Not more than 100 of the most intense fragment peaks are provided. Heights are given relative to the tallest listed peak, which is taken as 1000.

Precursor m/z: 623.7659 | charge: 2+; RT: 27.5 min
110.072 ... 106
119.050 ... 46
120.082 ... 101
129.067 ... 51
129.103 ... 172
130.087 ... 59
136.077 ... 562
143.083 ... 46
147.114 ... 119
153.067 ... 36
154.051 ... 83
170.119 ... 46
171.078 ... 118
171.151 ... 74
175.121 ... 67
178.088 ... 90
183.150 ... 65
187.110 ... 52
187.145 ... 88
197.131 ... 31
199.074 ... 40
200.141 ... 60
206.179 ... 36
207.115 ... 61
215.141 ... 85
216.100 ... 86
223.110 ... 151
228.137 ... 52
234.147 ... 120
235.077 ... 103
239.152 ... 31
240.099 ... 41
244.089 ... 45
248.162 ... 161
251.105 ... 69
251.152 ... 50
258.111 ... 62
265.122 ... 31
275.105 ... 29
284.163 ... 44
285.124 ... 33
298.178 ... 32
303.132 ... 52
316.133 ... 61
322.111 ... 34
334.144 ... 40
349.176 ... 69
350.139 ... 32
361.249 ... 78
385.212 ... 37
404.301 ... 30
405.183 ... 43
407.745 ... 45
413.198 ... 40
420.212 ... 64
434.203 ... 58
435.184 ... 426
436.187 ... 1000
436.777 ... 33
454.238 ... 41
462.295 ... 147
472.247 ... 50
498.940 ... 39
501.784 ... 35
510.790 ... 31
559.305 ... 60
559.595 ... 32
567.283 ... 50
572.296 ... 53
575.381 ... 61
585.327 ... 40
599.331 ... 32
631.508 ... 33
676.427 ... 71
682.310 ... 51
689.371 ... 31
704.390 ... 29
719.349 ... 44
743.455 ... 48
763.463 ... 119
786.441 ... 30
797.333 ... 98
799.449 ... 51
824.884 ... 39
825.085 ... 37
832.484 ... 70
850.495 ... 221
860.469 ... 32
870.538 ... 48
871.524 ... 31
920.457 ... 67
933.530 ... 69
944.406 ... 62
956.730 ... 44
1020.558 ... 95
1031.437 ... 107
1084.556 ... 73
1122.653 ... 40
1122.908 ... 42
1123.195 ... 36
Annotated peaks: 147.114 [y1 +K], 234.147 [y2 +S], 349.176 [y3 +D], 420.212 [y4 +A], 567.283 [y5 +F], 682.310 [y6 +D], 797.333 [y7 +D], 944.406 [y8 +F], 1031.437 [y9 +S], 216.100 [b2 +TN], 303.132 [b3 +S], 129.103 [y1-H2O], 130.087 [y1-NH3], 199.074 [b2-NH3], 285.124 [b3-H2O], 120.082 [immonium F]
Top candidate: TNSFDDFADSK - 90%
Modifications: none
Monoisotopic mass: 1245.5150 Da
Backbone bonds with an ion: 9 of 10
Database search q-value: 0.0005
Order not fixed by the main ion series: T1-N2

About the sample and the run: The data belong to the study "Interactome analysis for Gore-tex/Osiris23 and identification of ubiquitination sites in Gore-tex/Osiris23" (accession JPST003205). Taxon: Drosophila melanogaster. Sample conditions: strain: Schneider 2 (S2) cells; material: cultured cells; medium: Sf-900II serum-free medium. Proteins were digested with trypsin.